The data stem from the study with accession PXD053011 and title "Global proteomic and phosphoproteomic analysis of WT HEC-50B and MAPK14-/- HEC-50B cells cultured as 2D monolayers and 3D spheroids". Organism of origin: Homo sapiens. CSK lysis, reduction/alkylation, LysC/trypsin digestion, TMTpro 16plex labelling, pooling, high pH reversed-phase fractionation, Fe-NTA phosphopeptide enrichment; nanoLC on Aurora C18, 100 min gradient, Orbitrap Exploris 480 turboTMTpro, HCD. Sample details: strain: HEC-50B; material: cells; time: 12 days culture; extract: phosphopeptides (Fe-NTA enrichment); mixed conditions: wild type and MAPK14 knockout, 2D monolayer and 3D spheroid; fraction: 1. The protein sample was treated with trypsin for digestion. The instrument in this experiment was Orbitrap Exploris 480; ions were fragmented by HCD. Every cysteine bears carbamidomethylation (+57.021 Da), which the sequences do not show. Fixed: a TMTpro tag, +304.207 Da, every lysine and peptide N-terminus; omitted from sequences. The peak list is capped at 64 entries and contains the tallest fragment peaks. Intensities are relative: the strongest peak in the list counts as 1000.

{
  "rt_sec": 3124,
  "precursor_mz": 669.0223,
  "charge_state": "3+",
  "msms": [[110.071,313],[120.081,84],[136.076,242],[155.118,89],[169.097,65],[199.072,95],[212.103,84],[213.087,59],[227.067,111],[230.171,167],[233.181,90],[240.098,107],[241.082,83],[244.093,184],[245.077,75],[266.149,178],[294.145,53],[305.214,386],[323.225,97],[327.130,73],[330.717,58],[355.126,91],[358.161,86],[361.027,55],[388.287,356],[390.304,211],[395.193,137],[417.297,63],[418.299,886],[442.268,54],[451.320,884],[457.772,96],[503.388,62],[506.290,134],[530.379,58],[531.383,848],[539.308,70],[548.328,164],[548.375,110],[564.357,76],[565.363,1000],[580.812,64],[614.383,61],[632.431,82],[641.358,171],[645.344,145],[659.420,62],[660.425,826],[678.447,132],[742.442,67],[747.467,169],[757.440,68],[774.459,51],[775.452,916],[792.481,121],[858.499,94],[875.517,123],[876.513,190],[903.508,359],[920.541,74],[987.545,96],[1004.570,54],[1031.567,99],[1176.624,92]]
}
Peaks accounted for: internal ED-H2O 227.067, internal DQ 244.093, internal ED 245.077, cleaved tag 305.214, internal IED 358.161, a1 390.304, b1 418.299, y1 451.320, a2 503.388, b2 531.383, y2 565.363, a3 632.431, b3 660.425, y3 678.447, y4-H3PO4 747.467, b4-H2O 757.440, b4 775.452, a5 875.517, y5-H3PO4 876.513, b5 903.508, y6-H3PO4 1004.570, b6 1031.567
Putative peptide: IIEDQQES[+79.9663]LNK
ID confidence: 0.99
Molecular formula: C71[13C]14H144N17[15N]4O31P | Calculated mass: 2004.0426 Da | Precursor error: +1.2 ppm | Explained intensity: 63% | Cleavages seen: 9 of 10 | Protein match: Lupus La protein (SSB, P05455) | Residues: 318-328